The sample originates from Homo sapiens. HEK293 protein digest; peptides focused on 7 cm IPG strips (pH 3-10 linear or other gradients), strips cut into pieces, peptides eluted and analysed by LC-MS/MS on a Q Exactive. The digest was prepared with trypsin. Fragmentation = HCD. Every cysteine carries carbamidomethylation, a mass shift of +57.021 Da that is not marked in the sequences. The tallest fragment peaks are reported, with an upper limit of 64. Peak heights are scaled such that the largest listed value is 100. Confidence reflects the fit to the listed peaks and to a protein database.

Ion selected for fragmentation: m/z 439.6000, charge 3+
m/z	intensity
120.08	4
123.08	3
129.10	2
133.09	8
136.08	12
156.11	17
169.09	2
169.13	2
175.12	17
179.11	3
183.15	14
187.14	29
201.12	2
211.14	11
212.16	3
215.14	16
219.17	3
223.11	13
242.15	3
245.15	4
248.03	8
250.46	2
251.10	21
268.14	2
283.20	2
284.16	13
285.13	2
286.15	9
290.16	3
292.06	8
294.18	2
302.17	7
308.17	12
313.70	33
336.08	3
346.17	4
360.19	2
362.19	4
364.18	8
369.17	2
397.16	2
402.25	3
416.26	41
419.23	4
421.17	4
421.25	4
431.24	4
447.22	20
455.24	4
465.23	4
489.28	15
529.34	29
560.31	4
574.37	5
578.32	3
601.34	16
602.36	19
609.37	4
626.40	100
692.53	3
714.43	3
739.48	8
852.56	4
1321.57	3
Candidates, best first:
1. TLSYLLPLLQR [firm, 99%]
Mods: none | Chemical formula: C62H105N15O16 | Calculated mass: 1315.7864 Da | Error: -6.2 ppm | Bond coverage: 8 of 10
Identified fragments:
175.12	y_1
416.26	y_3
529.34	y_4
626.40	y_5
313.70	y_5++
739.48	y_6
852.56	y_7
215.14	b_2
302.17	b_3
578.32	b_5
286.15	y_2-NH3
609.37	y_5-NH3
284.16	b_3-H2O
447.22	b_4-H2O
560.31	b_5-H2O
187.14	a_2
183.15	internal LP-CO
201.12	internal LS
211.14	internal LP
223.11	internal SY-CO
242.15	internal LQ
251.10	internal SY
346.17	internal LSY-H2O
364.18	internal LSY
136.08	imm(Y)